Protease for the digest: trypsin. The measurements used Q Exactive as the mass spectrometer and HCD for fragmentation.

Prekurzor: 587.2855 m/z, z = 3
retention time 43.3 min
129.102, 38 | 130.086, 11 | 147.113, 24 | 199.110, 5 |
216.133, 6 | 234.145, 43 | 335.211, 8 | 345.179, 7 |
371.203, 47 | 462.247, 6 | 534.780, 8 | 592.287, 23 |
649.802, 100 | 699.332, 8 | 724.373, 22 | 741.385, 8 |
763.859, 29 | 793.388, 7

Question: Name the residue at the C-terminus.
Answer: Lysine, i.e. K.

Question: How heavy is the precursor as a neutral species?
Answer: With 1.00728 as the proton mass, (m/z − 1.00728) × 3 = 1758.835 Da.

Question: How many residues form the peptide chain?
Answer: Its length is 15 residues.

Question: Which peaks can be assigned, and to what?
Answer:
649.802: b11++
371.203: b6++
234.145: y2
129.102: y1-H2O
763.859: b13++
147.113: y1
592.287: b10++
724.373: b6-NH3
130.086: y1-NH3
534.780: b9++
699.332: b12++
345.179: y3-H2O
462.247: y4
216.133: y2-H2O
199.110: int. PT

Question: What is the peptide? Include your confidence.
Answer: {"RALERDPTEDDVESK": "99%"}

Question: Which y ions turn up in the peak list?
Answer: y1, y2 and y4.

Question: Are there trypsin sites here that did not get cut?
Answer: 2, located after R1 and R5.

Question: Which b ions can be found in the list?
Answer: b6, b9, b10, b11, b12 and b13.